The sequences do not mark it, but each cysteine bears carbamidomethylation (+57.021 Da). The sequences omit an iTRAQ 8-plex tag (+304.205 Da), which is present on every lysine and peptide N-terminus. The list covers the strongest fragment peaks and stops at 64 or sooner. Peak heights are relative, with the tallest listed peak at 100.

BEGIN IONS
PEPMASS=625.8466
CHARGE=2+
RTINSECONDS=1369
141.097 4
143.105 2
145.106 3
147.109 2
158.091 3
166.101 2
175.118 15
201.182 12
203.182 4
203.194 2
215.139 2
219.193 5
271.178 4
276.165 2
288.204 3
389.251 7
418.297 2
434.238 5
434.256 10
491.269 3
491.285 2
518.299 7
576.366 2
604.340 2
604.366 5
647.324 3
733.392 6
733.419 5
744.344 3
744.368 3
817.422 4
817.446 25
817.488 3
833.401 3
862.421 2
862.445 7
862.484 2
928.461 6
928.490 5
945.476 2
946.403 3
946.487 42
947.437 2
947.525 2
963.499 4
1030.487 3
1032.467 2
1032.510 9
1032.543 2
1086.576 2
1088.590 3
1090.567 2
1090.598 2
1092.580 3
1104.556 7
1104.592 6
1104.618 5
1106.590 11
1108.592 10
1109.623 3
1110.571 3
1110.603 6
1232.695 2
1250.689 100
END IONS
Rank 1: EGLEETLR
Probability: 99%
Modified residues: only the fixed ones; Theoretical neutral mass: 1249.6821 Da; Matched intensity: 49%; Backbone bonds with an ion: 7 of 7; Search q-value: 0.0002; Stretches of unproven order: none
Peak assignments: 175.118 = y1; 288.204 = y2; 389.251 = y3; 518.299 = y4; 647.324 = y5; 817.446 = y7; 434.256 = b1; 491.269 = b2; 604.366 = b3; 733.392 = b4; 862.445 = b5; 963.499 = b6; 158.091 = y1-NH3; 271.178 = y2-NH3; 945.476 = b6-H2O; 576.366 = a3; 1250.689 = parent

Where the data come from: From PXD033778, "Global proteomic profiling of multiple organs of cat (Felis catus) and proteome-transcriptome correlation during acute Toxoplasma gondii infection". Sample organism: Felis catus. Sample details: time: 7 days post-infection. Cleaved with trypsin. Acquisition instrument: TripleTOF 5600.